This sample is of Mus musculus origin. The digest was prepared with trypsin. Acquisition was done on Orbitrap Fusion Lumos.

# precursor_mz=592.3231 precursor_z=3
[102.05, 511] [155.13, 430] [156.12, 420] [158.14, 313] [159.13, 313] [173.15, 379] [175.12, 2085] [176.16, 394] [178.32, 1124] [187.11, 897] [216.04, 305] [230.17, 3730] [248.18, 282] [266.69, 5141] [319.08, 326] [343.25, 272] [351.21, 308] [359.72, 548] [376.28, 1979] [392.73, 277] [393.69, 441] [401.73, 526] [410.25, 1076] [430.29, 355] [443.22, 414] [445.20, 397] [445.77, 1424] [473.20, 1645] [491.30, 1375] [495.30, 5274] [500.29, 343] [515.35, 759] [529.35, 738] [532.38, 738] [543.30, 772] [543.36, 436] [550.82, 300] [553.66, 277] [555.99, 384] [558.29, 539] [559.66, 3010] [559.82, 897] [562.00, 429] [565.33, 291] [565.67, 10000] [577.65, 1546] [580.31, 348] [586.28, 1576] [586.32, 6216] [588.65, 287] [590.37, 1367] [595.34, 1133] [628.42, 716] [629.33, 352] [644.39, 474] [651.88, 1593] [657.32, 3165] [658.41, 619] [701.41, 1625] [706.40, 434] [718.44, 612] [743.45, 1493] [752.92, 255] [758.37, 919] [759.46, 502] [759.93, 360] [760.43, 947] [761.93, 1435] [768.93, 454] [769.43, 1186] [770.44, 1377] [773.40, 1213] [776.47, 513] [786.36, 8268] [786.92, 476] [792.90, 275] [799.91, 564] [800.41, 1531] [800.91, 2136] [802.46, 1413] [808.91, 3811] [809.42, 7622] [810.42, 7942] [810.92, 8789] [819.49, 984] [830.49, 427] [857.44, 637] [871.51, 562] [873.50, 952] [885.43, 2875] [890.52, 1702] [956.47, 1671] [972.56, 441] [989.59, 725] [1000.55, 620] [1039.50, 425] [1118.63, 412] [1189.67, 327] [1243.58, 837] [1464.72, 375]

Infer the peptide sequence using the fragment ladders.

A precursor at m/z 592.3231 with charge 3+ means a neutral mass of 1773.947 Da.

With water plus a proton (19.018) as the starting point, the y ladder from the C-terminus reads:
y1 175.12: +156.10 = R
y2 532.38: +357.26 = K(+229.16)
y? 718.44: +186.06 = possibly W, or A + D, or E + G
y? 819.49: +101.05 = T
y? 890.52: +71.03 = A
y? 989.59: +99.07 = V
y? 1118.63: +129.04 = E
y? 1189.67: +71.04 = A
Gap from the last y ion to MH+: 585.28 = a gap (residues unknown)

From the N-terminus, the b series, with one proton (1.007) as its origin:
b1 473.20: +472.19 = Y(+79.97) with the terminal +229.16
b2 586.28: +113.08 = L/I
b3 657.32: +71.04 = A
b4 786.36: +129.04 = E
b5 885.43: +99.07 = V
b6 956.47: +71.04 = A
b? 1243.58: +287.11 = possibly T + W
Last b -> MH+ - H2O (whole peptide): 513.36 = possibly K(+229.16) + R

These steps get as far as [TMT6plex]-Y[Phospho]LAEVAT<186.06>K[TMT6plex]R, leaving the gaps open. L is written for L/I.

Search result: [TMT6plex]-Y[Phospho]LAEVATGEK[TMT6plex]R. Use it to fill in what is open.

GE weighs 186.064, for the gap of 186.06.
Total: 1773.943 Da calculated, 1773.947 Da from the precursor.

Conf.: firm
Fragment matches: 102.05 imm(E), 175.12 y1, 216.04 imm(Y(ph)), 230.17 intact tag, 266.69 y2²⁺, 351.21 y4-NH3²⁺, 359.72 y4²⁺, 401.73 y5-NH3²⁺, 410.25 y5²⁺, 445.20 a1, 445.77 y6²⁺, 473.20 b1, 495.30 y7²⁺, 515.35 y2-NH3, 532.38 y2, 550.82 y8-H2O²⁺, 558.29 a2, 559.66 p-H3PO4³⁺, 559.82 y8²⁺, 586.28 b2, 586.32 p-H2O³⁺, 595.34 y9²⁺, 629.33 a3, 644.39 y3-NH3, 651.88 y10²⁺, 657.32 b3, 701.41 y4-NH3, 718.44 y4, 758.37 a4, 786.36 b4, 802.46 y5-NH3, 819.49 y5, 857.44 a5, 873.50 y6-NH3, 885.43 b5, 890.52 y6, 956.47 b6, 972.56 y7-NH3, 989.59 y7, 1039.50 b7-H2O, 1118.63 y8, 1189.67 y9, 1243.58 b9